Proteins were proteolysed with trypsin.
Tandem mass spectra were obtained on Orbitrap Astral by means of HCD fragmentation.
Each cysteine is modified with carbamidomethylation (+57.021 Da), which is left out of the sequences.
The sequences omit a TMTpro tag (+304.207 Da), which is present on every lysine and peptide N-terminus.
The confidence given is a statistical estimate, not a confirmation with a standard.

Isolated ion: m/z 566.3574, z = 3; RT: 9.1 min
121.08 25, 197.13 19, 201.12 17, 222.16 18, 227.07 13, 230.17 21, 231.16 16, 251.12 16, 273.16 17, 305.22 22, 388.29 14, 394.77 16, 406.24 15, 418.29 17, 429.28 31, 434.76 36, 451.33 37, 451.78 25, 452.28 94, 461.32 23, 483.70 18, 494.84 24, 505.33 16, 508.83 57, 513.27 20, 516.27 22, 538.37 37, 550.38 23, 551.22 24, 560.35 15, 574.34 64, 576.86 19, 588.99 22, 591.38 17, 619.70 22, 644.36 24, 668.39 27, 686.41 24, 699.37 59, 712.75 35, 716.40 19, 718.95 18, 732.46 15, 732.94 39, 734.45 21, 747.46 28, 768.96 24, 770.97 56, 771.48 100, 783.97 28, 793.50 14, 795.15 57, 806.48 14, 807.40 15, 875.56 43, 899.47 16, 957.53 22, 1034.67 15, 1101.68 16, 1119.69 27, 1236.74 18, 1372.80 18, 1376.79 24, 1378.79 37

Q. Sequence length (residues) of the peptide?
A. 9 residues long.

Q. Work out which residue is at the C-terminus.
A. Lysine (K)

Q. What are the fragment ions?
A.
b(1)++ 231.16
tag ion 305.22
y(1) 451.33
b(5)++ 452.28
b(1) 461.32
b(6)++ 508.83
y(2) 550.38
parent-H2O+++ 560.35
b(7)++ 574.34
b(3)-NH3 686.41
y(8) 1236.74

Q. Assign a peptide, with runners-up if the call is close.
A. REILSLMVK (strong, 90%)

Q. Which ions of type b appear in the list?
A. b1, b5, b6 and b7.

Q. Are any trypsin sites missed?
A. 1 in total, after R1.